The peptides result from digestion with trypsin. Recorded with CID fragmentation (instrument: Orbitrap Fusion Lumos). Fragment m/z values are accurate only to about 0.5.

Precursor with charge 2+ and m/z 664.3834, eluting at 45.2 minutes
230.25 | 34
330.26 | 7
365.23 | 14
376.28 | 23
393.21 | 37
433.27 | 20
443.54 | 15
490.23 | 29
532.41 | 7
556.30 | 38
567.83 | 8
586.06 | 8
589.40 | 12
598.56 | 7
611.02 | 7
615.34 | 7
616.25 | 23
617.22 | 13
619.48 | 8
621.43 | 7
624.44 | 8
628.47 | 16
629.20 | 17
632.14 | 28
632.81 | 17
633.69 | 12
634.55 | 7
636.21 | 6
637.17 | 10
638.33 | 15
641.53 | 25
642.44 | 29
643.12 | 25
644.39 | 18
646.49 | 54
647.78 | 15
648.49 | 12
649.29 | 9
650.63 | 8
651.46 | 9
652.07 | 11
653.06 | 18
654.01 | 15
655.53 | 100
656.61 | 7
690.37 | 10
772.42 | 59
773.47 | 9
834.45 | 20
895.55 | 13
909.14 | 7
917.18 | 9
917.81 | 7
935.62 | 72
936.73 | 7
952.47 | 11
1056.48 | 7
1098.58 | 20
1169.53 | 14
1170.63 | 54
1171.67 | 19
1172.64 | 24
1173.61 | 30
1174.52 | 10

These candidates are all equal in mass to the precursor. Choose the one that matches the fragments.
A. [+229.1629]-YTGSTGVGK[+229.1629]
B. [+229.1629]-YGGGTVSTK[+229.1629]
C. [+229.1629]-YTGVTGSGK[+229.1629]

Pick A, [+229.1629]-YTGSTGVGK[+229.1629]. A count of matched b and y ions gives 11 for A, 4 for B and 8 for C.

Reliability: 0.99
Peak identities:
365.23 a1
376.28 y1
393.21 b1
433.27 y2
532.41 y3
589.40 y4
638.33 b4
655.53 prec-H2O++
690.37 y5
834.45 y7
895.55 b7
935.62 y8
936.73 y8 isotope
952.47 b8